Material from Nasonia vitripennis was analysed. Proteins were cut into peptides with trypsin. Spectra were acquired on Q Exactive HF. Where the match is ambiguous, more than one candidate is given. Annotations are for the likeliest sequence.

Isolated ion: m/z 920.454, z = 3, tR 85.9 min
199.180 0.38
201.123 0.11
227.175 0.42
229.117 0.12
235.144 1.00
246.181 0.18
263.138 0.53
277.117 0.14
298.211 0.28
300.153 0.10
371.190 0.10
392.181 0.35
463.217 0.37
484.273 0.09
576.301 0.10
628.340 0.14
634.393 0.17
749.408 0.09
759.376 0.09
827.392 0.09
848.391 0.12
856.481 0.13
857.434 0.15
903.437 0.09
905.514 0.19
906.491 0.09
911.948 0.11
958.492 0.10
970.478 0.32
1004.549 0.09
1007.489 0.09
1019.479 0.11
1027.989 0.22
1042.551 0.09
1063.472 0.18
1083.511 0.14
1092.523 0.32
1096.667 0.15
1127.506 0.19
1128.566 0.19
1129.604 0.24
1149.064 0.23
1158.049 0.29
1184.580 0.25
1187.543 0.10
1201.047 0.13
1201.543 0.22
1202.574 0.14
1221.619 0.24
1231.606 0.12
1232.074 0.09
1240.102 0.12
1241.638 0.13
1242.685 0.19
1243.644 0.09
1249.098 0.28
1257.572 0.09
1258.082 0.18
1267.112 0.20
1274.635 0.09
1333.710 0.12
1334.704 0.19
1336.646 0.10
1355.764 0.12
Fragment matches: y2 +VK 246.181; y5 +QFL 634.393; y6 +D 749.408; y8 +GV 905.514; y12 1334.704; y19++ 1027.989; y20++ +E 1092.523; y21++ +I 1149.064; y22++ +A 1184.580; y23++ +E 1249.098; b2 +YV 263.138; b3 +E 392.181; b4 +A 463.217; b5 +I 576.301; y19-NH3++ 1019.479; y20-H2O++ 1083.511; y23-H2O++ 1240.102; a2 235.144; int VE-CO 201.123; int VE 229.117; int VEA 300.153; int VGVD 371.190
Sequence: YVEAIEDVPSGNIC(cam)GLVGVDQFLVK with a potassium ion in place of a proton (+37.956 Da); the site is not settled (tentative, 40%)